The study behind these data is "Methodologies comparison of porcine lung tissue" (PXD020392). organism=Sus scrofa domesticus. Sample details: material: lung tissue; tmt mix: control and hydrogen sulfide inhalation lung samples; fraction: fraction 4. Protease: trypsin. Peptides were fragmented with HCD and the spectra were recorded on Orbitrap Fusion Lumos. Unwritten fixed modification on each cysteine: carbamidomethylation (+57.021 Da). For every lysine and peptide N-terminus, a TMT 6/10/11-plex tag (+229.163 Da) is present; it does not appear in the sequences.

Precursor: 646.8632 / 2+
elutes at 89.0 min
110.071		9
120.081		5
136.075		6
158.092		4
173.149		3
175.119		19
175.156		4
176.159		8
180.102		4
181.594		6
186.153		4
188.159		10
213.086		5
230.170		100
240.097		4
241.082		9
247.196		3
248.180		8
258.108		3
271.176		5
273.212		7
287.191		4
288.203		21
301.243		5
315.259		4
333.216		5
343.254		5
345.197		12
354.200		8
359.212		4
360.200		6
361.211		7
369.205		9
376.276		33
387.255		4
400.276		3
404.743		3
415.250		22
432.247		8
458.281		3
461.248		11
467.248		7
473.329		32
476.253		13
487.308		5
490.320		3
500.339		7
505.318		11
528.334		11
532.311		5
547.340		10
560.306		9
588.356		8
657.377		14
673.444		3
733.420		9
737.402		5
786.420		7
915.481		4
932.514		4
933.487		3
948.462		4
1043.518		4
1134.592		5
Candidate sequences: {"MAQWGNK": 0.99}
Bond coverage: 6 of 6
Order taken from the database: none
Assignments:
tag ion	230.17
y1	376.28
y3	547.34
y4	733.42
b3	560.31
b2	432.25
b1	361.21
a3	532.31
a1	333.22
y6	932.51
y6-17	915.48
y2	490.32
Probable second peptide in the scan: GQIEEQEELM(+15.99)EK/3 at m/z 646.34, with b2 415.25, y2 505.32, b3 528.33, b4 657.38, b5 786.42, b7 1043.52